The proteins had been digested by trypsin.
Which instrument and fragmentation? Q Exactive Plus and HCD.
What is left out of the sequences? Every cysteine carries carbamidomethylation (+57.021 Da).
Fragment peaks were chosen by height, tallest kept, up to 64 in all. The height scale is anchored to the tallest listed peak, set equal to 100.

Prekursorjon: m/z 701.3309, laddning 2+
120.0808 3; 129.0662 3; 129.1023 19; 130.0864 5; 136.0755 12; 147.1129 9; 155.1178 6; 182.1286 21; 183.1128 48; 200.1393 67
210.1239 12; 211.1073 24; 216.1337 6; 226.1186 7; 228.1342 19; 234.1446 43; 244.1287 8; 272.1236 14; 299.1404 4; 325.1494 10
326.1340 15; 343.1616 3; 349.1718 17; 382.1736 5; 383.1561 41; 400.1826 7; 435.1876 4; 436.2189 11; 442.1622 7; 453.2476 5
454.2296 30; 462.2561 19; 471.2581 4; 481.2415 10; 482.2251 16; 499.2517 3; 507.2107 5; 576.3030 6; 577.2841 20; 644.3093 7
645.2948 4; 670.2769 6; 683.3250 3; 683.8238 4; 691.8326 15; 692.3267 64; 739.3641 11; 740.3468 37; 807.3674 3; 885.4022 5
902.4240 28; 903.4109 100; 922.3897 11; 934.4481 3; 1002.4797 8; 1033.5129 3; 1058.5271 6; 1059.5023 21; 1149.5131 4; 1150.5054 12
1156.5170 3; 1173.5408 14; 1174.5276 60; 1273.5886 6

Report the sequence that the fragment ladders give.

Taking the precursor at m/z 701.3309 with its charge of 2+, we get a neutral mass of 1400.647 Da.

y series, read from the C-terminus, beginning at water plus a proton (19.018):
y1 147.1129: +128.0951 = K
y2 234.1446: +87.0317 = S
y3 349.1718: +115.0272 = D
y4 462.2561: +113.0843 = L/I
y5 577.2841: +115.0280 = maybe D
y6 740.3468: +163.0627 = Y
y7 903.4109: +163.0641 = Y
y8 1002.4797: +99.0688 = V
y9 1059.5023: +57.0226 = G
y10 1174.5276: +115.0253 = D
y11 1273.5886: +99.0610 = V
Last y ion to whole peptide (MH+): 128.07 = Q

b ions read from the N-terminal end; the starting point is a proton (1.007):
b2 228.1342: +227.1269 = a mass that would fit A + R, or L/I + N, or Q + V
b3 343.1616: +115.0274 = D
b4 400.1826: +57.0210 = G
b5 499.2517: +99.0691 = V

Combined: QVDGVYY(115.0280 Da)LDSK. These steps give only the mass of each gap. L is written for L/I.

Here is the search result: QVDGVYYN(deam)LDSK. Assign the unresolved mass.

115.0280 Da is N(deam), whose residues add up to 115.027.
Its calculated mass is 1400.646 Da, and the precursor gives 1400.647.

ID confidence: 99%
Fragment assignments: 147.1129 -> y(1) +K; 234.1446 -> y(2) +S; 349.1718 -> y(3) +D; 462.2561 -> y(4) +L; 577.2841 -> y(5) +N(deam); 740.3468 -> y(6) +Y; 903.4109 -> y(7) +Y; 1002.4797 -> y(8) +V; 1059.5023 -> y(9) +G; 1174.5276 -> y(10) +D; 1273.5886 -> y(11) +V; 228.1342 -> b(2) +QV; 343.1616 -> b(3) +D; 400.1826 -> b(4) +G; 499.2517 -> b(5) +V; 129.1023 -> y(1)-H2O; 130.0864 -> y(1)-NH3; 216.1337 -> y(2)-H2O; 885.4022 -> y(7)-H2O; 1156.5170 -> y(10)-H2O; 210.1239 -> b(2)-H2O; 211.1073 -> b(2)-NH3; 325.1494 -> b(3)-H2O; 326.1340 -> b(3)-NH3; 382.1736 -> b(4)-H2O; 383.1561 -> b(4)-NH3; 481.2415 -> b(5)-H2O; 482.2251 -> b(5)-NH3; 644.3093 -> b(6)-H2O; 645.2948 -> b(6)-NH3; 807.3674 -> b(7)-H2O; 922.3897 -> b(8)-H2O; 1150.5054 -> b(10)-H2O; 200.1393 -> a(2); 471.2581 -> a(5); 692.3267 -> prec-H2O^2; 272.1236 -> int. VDG; 435.1876 -> int. DGVY; 442.1622 -> int. YYN(deam); 507.2107 -> int. YN(deam)LD; 136.0755 -> Imm-Y